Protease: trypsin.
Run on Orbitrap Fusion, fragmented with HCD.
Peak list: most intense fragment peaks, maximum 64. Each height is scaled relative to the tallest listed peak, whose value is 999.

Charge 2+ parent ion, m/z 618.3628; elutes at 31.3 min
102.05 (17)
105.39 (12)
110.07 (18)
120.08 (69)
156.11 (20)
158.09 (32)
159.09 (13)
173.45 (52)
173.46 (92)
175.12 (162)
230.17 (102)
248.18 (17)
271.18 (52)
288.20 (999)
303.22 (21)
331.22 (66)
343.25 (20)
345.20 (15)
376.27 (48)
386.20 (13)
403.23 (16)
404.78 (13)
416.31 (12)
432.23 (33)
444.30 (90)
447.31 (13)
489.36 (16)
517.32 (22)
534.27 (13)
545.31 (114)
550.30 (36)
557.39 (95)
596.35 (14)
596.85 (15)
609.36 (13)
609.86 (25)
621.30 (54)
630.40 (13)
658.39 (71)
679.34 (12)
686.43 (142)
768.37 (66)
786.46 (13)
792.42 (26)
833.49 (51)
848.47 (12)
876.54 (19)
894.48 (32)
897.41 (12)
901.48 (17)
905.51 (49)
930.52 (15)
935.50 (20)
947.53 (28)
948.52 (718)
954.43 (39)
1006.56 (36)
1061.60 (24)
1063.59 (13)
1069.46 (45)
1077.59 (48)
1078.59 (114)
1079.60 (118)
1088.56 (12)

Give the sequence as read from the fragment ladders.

Since the precursor at m/z 618.3628 has charge 2+, its neutral mass is 1234.711 Da.

The y series is read from the C-terminus and starts from water plus a proton (19.018):
y1 175.12: +156.10 = R
y2 288.20: +113.08 = L/I
y3 403.23: +115.03 = D
y4 550.30: +147.07 = F
y5 679.34: +129.04 = E
y6 792.42: +113.08 = L/I
y7 905.51: +113.09 = L/I
Gap from the last y ion to MH+: 330.21 = T with the terminal +229.16

We read the b series from the N-terminus, starting from a proton (1.007):
b1 331.22: +330.21 = T with the terminal +229.16
b2 444.30: +113.08 = L/I
b3 557.39: +113.09 = L/I
b4 686.43: +129.04 = E
b5 833.49: +147.06 = F
b6 948.52: +115.03 = D
Last b ion to whole peptide (MH+, less water): 269.19 = possibly L/I + R

Matched peptide: [+229.1629]-TLLEFDLR. Calculated mass: 1234.712 Da. Telling L from I takes more than these masses.

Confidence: 99%
Annotation: 288.20 (y2) | 948.52 (b6) | 175.12 (y1) | 686.43 (b4) | 230.17 (tag ion) | 557.39 (b3) | 444.30 (b2) | 120.08 (immonium F) | 331.22 (b1) | 271.18 (y2-NH3) | 833.49 (b5) | 905.51 (y7) | 550.30 (y4) | 158.09 (y1-NH3) | 792.42 (y6) | 303.22 (a1) | 102.05 (immonium E) | 403.23 (y3) | 930.52 (b6-H2O) | 386.20 (y3-NH3) | 609.36 (precursor-H2O++) | 416.31 (a2) | 679.34 (y5)
Likely interfering peptide: [+229.1629]-DSLLQDGEFSMDLR (3+, m/z 618.97): 432.23 (b2) | 534.27 (y4) | 545.31 (b3) | 621.30 (y5) | 658.39 (b4) | 768.37 (y6) | 786.46 (b5) | 897.41 (y7) | 901.48 (b6) | 954.43 (y8) | 1069.46 (y9)